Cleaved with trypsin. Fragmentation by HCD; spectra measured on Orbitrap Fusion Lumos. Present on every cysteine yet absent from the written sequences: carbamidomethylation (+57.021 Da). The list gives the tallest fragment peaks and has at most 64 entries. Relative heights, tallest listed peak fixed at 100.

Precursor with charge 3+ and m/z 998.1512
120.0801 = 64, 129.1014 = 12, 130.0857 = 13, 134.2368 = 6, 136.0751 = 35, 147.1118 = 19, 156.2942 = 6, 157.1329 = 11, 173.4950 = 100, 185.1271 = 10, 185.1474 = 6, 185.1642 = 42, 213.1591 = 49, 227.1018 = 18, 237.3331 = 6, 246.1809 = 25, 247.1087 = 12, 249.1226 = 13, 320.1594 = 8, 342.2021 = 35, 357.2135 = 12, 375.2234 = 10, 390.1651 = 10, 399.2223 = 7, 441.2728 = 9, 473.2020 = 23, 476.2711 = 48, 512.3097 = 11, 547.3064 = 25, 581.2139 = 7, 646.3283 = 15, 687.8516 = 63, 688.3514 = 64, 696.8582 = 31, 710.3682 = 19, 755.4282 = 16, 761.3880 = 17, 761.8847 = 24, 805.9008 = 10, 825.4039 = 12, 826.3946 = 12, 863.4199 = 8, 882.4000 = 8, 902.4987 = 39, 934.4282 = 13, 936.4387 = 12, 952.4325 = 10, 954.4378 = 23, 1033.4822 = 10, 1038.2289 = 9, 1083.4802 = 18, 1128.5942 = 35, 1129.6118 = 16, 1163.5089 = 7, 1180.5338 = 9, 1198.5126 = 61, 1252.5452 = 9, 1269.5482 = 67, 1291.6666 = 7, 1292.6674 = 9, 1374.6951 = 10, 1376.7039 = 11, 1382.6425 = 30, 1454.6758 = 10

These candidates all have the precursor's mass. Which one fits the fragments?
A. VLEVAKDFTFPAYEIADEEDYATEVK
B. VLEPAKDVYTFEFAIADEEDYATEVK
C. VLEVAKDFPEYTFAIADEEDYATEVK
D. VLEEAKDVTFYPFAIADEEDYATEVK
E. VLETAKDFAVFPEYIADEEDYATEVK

VLEVAKDFPEYTFAIADEEDYATEVK (C). Matched b and y fragment ions: 19 for A, 16 for B, 23 for C, 16 for D and 15 for E.

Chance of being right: 0.99
Peak identities:
Imm-F	120.08
y1-H2O	129.10
y1-NH3	130.09
Imm-Y	136.08
y1	147.11
AI-CO internal	157.13
AI internal	185.13
a2	185.16
b2	213.16
PE internal	227.10
y2	246.18
TF internal	249.12
TFA internal	320.16
b3	342.20
y3-H2O	357.21
y3	375.22
PEY internal	390.17
b4	441.27
y4	476.27
b5	512.31
y5	547.31
b11^2	646.33
b12-H2O^2	687.85
b12-NH3^2	688.35
b12^2	696.86
y6	710.37
b7	755.43
b13-H2O^2	761.39
b13-NH3^2	761.88
b14^2	805.90
y7	825.40
b8	902.50
y8-H2O	936.44
y8	954.44
y9	1083.48
b10	1128.59
y10	1198.51
y11	1269.55
b11	1291.67
b11 13C	1292.67
b12-H2O	1374.70
y12	1382.64